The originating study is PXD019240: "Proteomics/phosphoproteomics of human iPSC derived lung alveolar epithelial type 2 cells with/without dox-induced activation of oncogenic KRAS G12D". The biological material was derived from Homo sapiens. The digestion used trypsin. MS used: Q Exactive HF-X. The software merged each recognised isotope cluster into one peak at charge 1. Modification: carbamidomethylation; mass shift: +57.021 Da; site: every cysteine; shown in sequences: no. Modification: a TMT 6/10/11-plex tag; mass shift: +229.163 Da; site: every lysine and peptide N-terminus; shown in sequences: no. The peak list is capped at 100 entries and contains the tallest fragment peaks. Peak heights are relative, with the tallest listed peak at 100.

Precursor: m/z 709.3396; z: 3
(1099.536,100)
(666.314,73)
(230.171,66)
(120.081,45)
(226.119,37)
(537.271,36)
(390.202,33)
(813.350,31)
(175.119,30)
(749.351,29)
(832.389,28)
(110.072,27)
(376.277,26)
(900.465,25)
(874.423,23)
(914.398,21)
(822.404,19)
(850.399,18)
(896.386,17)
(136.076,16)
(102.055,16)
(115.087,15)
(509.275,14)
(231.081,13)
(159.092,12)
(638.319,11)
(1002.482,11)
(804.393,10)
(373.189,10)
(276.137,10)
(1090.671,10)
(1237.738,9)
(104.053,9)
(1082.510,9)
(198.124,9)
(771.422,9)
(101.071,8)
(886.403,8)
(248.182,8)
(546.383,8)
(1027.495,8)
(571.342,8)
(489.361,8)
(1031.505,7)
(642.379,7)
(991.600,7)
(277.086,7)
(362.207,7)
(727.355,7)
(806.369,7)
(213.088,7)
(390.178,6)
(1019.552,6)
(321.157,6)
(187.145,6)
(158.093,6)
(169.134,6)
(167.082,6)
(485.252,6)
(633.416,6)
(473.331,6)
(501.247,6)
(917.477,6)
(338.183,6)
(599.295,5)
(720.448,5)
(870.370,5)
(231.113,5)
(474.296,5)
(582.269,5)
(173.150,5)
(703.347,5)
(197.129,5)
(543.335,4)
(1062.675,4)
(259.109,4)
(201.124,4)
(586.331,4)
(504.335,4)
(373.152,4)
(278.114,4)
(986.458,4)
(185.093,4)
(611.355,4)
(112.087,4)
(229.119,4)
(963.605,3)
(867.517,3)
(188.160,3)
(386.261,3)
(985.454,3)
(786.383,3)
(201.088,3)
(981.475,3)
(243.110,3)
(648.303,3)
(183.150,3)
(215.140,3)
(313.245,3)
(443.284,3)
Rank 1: CFEM[Oxidation]TIPQFQNFYR, probability 99%
Mods: oxidation on M4 | Chemical formula: C94[13C]4H141N22[15N]O26S2 | Mass error: +0.3 ppm | Share of listed intensity explained: 65% | Bond coverage: 13 of 13 | Source protein: COMM domain-containing protein 6 (COMMD6, Q7Z4G1) | Location: 60-73 | Protein's organism: Homo sapiens | Measured neutral mass: 2124.997 Da | Order taken from the database: none
Labelled peaks: 101.071 is Q immonium, 102.055 is E immonium, 104.053 is M immonium, 112.087 is R-NH3 immonium, 120.081 is F immonium, 136.076 is Y immonium, 158.093 is y1-NH3, 175.119 is y1, 187.145 is int TI-CO, 197.129 is int TI-H2O, 198.124 is int PQ-CO, 215.140 is int TI, 226.119 is int PQ, 230.171 is whole tag, 243.110 is int QN, 276.137 is int QF, 277.086 is int EM[Oxidation], 321.157 is y2-NH3, 338.183 is y2, 362.207 is a1, 373.189 is int PQF, 390.178 is int FQN, 390.202 is b1, 485.252 is y3, 501.247 is int PQFQ, 509.275 is a2, 537.271 is b2, 582.269 is y4-NH3, 599.295 is y4, 638.319 is a3, 648.303 is b3-H2O, 666.314 is b3, 727.355 is y5, 749.351 is b4-CH4SO, 813.350 is b4, 850.399 is b5-CH4SO, 874.423 is y6, 886.403 is a5, 896.386 is b5-H2O, 914.398 is b5, 985.454 is y7-NH3, 986.458 is y7-NH3 13C, 1002.482 is y7, 1082.510 is y8-NH3, 1099.536 is y8